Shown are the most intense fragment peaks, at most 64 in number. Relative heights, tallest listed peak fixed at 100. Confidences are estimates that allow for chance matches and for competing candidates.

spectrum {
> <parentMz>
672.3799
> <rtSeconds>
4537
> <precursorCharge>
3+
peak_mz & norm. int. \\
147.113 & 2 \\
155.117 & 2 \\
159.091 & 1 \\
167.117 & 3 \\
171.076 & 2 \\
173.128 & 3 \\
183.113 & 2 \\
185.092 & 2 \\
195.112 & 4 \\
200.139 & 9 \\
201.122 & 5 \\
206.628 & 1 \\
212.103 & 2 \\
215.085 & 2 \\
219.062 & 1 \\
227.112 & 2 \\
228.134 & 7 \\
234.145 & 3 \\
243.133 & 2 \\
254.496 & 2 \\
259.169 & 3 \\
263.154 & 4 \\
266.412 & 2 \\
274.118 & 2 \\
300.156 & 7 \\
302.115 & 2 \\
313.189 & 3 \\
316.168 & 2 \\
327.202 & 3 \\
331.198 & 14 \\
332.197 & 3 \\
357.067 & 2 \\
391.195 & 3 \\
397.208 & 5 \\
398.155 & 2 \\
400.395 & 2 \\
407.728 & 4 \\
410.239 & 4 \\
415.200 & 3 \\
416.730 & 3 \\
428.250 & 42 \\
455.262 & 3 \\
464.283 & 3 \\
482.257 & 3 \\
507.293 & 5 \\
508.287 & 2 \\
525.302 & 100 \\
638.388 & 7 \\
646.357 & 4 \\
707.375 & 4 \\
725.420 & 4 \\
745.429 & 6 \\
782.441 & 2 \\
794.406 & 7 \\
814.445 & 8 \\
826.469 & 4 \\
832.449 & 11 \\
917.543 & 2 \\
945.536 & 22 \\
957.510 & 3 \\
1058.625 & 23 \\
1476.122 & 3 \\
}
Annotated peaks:
mz,ion
147.113,y1 +K
234.145,y2 +S
331.198,y3 +P
428.250,y4 +P
525.302,y5 +P
263.154,y5^2
638.388,y6 +I
725.420,y7 +S
826.469,y8 +T
957.510,y9 +M
646.357,b5
745.429,b6 +V
832.449,b7 +S
416.730,b7^2
945.536,b8 +L
1058.625,b9 +L
313.189,y3-H2O
410.239,y4-H2O
507.293,y5-H2O
482.257,b4-NH3
814.445,b7-H2O
407.728,b7-H2O^2
917.543,a8
167.117,int. PP-CO
173.128,int. SL-CO
183.113,int. SL-H2O
185.092,int. PS
195.112,int. PP
201.122,int. SL
243.133,int. LE
Peptide matches: {"KLEQFVSLLMTSIPPPSK": "very high, 99%"}
Modifications: none | Matched intensity: 76% | From protein: Purine nucleoside phosphorylase (PNP, A0A8C0MLT7) | Organism: Canis lupus | Residues whose order the peaks leave open: K1-F5

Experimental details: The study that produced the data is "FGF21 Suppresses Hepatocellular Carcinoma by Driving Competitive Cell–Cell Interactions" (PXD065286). Origin (species): Canis lupus familiaris. The sample: strain: MDCK; material: cells; genotype: FLAG-tagged ASK1 stable expression with tetracycline-inducible Scrib shRNA; extract: biotin switch, anti-FLAG immunoprecipitation of ASK1, trypsin digest. The proteins underwent trypsin digestion. Spectra were acquired on Q Exactive.